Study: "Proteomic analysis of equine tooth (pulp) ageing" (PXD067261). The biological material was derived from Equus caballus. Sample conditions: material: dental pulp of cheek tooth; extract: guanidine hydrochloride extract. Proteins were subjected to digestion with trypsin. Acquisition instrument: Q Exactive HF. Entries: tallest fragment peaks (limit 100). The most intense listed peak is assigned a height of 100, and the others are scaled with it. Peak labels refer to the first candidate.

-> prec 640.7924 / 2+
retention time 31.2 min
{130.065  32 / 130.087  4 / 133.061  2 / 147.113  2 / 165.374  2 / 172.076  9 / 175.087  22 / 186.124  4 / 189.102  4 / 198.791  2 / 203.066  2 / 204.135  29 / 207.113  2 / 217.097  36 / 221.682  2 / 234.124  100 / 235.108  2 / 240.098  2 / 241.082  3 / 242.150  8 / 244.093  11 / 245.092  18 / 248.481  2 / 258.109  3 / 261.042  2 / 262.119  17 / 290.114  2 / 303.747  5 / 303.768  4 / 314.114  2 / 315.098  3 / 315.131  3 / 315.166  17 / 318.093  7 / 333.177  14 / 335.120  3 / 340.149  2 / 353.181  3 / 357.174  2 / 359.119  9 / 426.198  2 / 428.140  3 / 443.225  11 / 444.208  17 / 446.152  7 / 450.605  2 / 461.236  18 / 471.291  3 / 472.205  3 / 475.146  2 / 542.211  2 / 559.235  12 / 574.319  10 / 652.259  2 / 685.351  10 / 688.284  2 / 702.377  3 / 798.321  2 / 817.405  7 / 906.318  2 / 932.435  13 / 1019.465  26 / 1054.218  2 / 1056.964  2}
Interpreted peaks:
mz,ion
130.087,y1-NH3
147.113,y1
186.124,y2-H2O
203.066,int(SD)
204.135,y2
207.113,int(FS-CO)
217.097,int(FS-H2O)
234.124,a2
235.108,int(FS)
240.098,int(QE-H2O)
242.150,int(QL)
244.093,int(DQ)
245.092,b2-NH3
258.109,int(QE)
262.119,b2
315.131,int(QEG)
315.166,y3-H2O
318.093,int(SDD)
333.177,y3
359.119,int(DDQ)
443.225,y4-H2O
444.208,y4-NH3
446.152,int(SDDQ)
461.236,y4
472.205,int(DDQL)
574.319,y5
685.351,y6-NH3
702.377,y6
817.405,y7
932.435,y8
1019.465,y9
Best match: NFSDDQLQEGK (near certain)
Mods: none | Chemical formula: C53H81N15O22 | Monoisotopic mass: 1279.5681 Da | Error: +1.7 ppm | Share of listed intensity explained: 74% | Bond coverage: 9 of 10 | Taxon: Equus caballus | Precursor neutral mass: 1279.570 Da | Order not fixed by the main ion series: N1-F2